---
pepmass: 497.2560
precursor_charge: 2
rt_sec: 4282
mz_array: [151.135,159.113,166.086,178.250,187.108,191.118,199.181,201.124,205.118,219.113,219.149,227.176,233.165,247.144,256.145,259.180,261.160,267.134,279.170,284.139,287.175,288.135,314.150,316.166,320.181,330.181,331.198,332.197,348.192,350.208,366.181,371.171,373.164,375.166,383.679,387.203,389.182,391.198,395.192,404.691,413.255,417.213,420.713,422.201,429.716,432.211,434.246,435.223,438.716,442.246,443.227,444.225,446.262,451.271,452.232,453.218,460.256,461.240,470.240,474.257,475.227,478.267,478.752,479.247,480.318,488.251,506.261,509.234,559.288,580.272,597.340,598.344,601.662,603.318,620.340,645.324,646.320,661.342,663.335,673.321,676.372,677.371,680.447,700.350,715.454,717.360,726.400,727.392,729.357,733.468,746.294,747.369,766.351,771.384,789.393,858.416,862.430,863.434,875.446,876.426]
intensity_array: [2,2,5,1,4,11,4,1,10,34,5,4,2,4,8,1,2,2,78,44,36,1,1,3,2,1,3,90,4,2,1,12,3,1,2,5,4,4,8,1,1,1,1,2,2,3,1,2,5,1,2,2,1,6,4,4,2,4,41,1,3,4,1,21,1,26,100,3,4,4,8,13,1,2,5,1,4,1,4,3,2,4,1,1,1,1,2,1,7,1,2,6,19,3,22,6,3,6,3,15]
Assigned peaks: 205.12 (y2) | 391.20 (y3) | 488.25 (y4) | 559.29 (y5) | 646.32 (y6) | 747.37 (y7) | 247.14 (b2) | 348.19 (b3) | 435.22 (b4) | 506.26 (b5) | 603.32 (b6) | 789.39 (b7) | 876.43 (b8) | 187.11 (y2-18) | 470.24 (y4-18) | 729.36 (y7-18) | 330.18 (b3-18) | 417.21 (b4-18) | 771.38 (b7-18) | 858.42 (b8-18) | 219.15 (a2) | 478.27 (a5) | 371.17 (internal PWS)
Top candidate: FVTSAPWSV [0.99]
Mods: none; Elemental formula: C48H68N10O13; Theoretical neutral mass: 992.4967 Da; Share of listed intensity explained: 35%; Bond coverage: 7 of 8; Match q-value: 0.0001; Source protein: C-terminal-binding protein 2 (CTBP2, P56545); Position in protein: 362-370; Taxon: Homo sapiens; Order taken from the database: F1-V2

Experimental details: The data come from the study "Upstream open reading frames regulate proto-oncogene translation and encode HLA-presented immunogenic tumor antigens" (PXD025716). Origin (species): Homo sapiens. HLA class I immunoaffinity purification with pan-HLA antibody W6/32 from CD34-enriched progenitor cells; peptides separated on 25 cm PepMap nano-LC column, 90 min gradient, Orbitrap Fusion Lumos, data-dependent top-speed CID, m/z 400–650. Sample conditions: material: CD34-enriched hematopoietic progenitor cells from mobilized blood; clinical group: benign (no hematological malignancy); extract: HLA class I peptides (W6/32 immunoaffinity); method: nano-LC-MS/MS, Orbitrap Fusion Lumos, CID, positive. There was no protease digestion in this experiment. Fragmented using CID.